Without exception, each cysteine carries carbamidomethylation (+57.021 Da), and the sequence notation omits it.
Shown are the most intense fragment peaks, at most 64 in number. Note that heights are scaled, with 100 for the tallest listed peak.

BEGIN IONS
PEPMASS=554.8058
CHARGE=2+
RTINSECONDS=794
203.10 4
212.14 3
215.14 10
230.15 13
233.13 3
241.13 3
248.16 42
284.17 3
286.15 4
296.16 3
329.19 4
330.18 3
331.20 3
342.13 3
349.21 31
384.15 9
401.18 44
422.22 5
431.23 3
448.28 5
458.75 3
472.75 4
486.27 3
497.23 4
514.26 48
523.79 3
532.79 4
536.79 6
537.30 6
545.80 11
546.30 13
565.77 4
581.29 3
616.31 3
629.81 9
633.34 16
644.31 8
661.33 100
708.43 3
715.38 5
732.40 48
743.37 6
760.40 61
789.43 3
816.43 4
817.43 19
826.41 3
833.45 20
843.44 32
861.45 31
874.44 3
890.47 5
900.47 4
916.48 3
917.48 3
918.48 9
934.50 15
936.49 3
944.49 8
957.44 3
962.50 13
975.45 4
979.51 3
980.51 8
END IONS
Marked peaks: 248.16: y_2 +TK, 349.21: y_3 +T, 448.28: y_4 +V, 708.43: y_6 +IF, 286.15: b_2 +RE, 401.18: b_3 +D, 514.26: b_4 +I, 661.33: b_5 +F, 760.40: b_6 +V, 861.45: b_7 +T, 431.23: b_7^2, 962.50: b_8 +T, 230.15: y_2-18, 384.15: b_3-17, 497.23: b_4-17, 644.31: b_5-17, 743.37: b_6-17, 843.44: b_7-18, 422.22: b_7-18^2, 944.49: b_8-18, 472.75: b_8-18^2, 486.27: a_4, 633.34: a_5, 732.40: a_6, 833.45: a_7, 934.50: a_8, 545.80: prec-18^2, 203.10: TT internal, 546.30: prec-18^2+i
Rank 1: REDIFVTTK
Probability correct: 99%
Mods: none; Molecular formula: C49H81N13O16; Precursor mass error: +4.2 ppm; Matched intensity: 79%; Bond coverage: 7 of 8; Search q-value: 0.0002; From protein: Aldo-keto reductase AKR2E4-like (LOC113514035, A0ABM3N0R4); Location: 103-111

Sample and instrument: In terms of species, the sample is from Galleria mellonella. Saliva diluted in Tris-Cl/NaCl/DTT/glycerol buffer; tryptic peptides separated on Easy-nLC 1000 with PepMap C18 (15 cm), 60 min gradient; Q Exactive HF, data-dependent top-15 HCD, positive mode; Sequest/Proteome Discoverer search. Enzyme used for proteolysis: trypsin. Instrument | Q Exactive HF.